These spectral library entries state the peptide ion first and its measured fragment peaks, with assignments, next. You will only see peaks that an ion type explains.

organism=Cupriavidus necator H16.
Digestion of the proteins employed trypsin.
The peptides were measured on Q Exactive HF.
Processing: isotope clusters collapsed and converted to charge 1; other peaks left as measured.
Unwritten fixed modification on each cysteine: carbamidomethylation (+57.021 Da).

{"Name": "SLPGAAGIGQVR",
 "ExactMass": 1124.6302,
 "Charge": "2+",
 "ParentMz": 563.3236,
 "MZ": [101.071,127.087,129.066,155.082,158.092,173.129,175.119,201.124,226.119,257.161,297.156,354.178,459.267,467.262,572.352,629.374,700.412,771.451,828.471,925.523],
 "rel_int": [4,24,4,100,7,87,27,15,76,4,25,13,34,7,9,57,43,28,78,72],
 "assignment": ["immonium Q","int. PG-CO","int. GA","int. PG","y1-NH3","a2","y1","b2","int. PGA","y2-NH3","int. PGAA","int. PGAAG","y4","int. PGAAGI","y5","y6","y7","y8","y9","y10"]}
Confidence: 99%

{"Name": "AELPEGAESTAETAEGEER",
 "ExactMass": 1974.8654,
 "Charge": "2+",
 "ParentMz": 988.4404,
 "MZ": [102.056,173.092,175.119,199.108,201.087,227.103,284.124,304.162,314.172,340.185,355.162,484.203,490.226,619.266,690.302,791.352,920.387,991.432,1092.473,1179.513,1308.566,1379.593,1436.613,1662.707],
 "rel_int": [9,33,25,37,100,58,38,20,6,6,30,26,27,13,14,20,15,27,17,60,28,10,48,36],
 "assignment": ["immonium E","a2","y1","int. PE-CO","b2","int. PE","int. PEG","y2","b3","int. ELP","int. PEGA","int. PEGAE","y4","y5","y6","y7","y8","y9","y10","y11","y12","y13","y14","y16"]}
Confidence: 99%

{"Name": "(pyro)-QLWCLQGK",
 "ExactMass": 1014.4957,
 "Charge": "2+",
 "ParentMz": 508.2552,
 "MZ": [101.071,129.102,133.043,147.113,159.092,187.106,197.128,204.135,225.124,314.181,315.165,332.193,411.202,445.278,605.308],
 "rel_int": [6,20,13,7,100,6,15,32,8,8,15,10,8,8,16],
 "assignment": ["immonium Q","y1-H2O","immonium C(cam)","y1","immonium W","y2-NH3","a2","y2","b2","y3-H2O","y3-NH3","y3","b3","y4","y5"]}
Confidence: 99%